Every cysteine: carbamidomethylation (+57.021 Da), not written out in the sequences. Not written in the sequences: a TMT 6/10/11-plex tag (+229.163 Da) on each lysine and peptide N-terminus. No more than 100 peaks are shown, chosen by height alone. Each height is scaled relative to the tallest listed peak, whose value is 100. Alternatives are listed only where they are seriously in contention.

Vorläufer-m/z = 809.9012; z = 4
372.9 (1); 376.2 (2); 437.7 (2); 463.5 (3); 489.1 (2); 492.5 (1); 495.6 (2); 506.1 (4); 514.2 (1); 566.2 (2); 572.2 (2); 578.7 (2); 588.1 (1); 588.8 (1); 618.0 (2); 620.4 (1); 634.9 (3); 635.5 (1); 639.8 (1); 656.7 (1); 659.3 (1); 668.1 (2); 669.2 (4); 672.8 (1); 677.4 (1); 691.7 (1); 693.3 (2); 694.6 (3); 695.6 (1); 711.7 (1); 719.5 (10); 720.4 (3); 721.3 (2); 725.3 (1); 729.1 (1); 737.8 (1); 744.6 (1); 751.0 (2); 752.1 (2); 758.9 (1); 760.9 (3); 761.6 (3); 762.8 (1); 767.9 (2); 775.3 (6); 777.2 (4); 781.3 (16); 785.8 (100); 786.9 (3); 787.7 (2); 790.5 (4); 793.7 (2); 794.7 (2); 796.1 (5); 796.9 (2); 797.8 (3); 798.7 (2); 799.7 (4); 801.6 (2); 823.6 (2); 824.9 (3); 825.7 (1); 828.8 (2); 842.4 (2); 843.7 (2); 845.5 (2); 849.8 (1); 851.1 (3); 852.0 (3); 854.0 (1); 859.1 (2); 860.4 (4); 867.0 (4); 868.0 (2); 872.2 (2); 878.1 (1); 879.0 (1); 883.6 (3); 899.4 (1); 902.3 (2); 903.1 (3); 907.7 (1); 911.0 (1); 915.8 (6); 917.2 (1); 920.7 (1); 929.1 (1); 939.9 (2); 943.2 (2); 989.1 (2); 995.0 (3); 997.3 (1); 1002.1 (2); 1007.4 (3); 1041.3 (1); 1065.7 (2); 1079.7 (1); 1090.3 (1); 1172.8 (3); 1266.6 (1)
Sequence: VYNIPLENYASGSDHLGS(+79.97)HERPDK
Confidence: 65%
Alternative assignments: VYNIPLENYASGS(+79.97)DHLGSHERPDK, probability 30%; VYNIPLENYAS(+79.97)GSDHLGSHERPDK, probability 5%
Species: Mus musculus
Measured neutral mass: 3235.576 Da
Marked peaks, assuming the first:
719.5	b4
720.4	b4 isotope
785.8	p-H3PO4^4+
867.0	y14-H3PO4^2+
1172.8	b8

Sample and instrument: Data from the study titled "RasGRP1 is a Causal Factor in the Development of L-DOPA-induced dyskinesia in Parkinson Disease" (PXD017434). Taxonomy: Mus musculus. Conditions of this sample: material: striatum; treatment: L-DOPA; extract: phosphopeptide enrichment (Fe-NTA). Proteins were digested with trypsin. Fragmentation: CID; instrument: Orbitrap Fusion. Fragment m/z values are accurate only to about 0.5.